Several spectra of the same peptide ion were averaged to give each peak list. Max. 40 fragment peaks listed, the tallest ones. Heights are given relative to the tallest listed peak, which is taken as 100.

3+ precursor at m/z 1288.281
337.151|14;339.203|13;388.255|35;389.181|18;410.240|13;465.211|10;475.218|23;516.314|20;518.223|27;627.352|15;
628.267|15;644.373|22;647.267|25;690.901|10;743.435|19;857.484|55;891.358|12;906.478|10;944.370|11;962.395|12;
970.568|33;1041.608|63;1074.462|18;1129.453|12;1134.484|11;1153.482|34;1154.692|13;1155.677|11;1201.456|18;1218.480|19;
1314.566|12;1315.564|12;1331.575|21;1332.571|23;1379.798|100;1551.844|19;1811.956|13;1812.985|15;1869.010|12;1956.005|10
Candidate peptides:
- EQPQYEEN[Deamidated]EAIPVYDTSGPYGDPQIAINVQQGLAK, probability 90%
PTMs: deamidation on N8
Formula: C170H256N42O61
Organism: Escherichia coli
Stretches of unproven order: E1-I11, P12-T16, P19-Y20, G21-D22, P23-Q24, G32-K35
Peak labels:
337.151|14 b3-H2O;339.203|13 PQI internal;388.255|35 y4;389.181|18 PQY internal;410.240|13 PQIA internal;465.211|10 b4-H2O;475.218|23 PVYD internal;516.314|20 y5;518.223|27 PQYE internal;627.352|15 y6-NH3;
628.267|15 b5-H2O;644.373|22 y6;647.267|25 PQYEE internal;690.901|10 unassigned;743.435|19 y7;857.484|55 y8;891.358|12 unassigned;906.478|10 y17++;944.370|11 unassigned;962.395|12 unassigned;
970.568|33 y9;1041.608|63 y10;1074.462|18 unassigned;1129.453|12 unassigned;1134.484|11 unassigned;1153.482|34 unassigned;1154.692|13 y11;1155.677|11 y11 isotope;1201.456|18 b10-H2O;1218.480|19 unassigned;
1314.566|12 b11-H2O;1315.564|12 b11-H2O isotope;1331.575|21 unassigned;1332.571|23 b11;1379.798|100 y13;1551.844|19 y15;1811.956|13 y17;1812.985|15 y17 isotope;1869.010|12 y18;1956.005|10 y19

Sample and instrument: Species sampled: Escherichia coli. Fragmentation mode: HCD.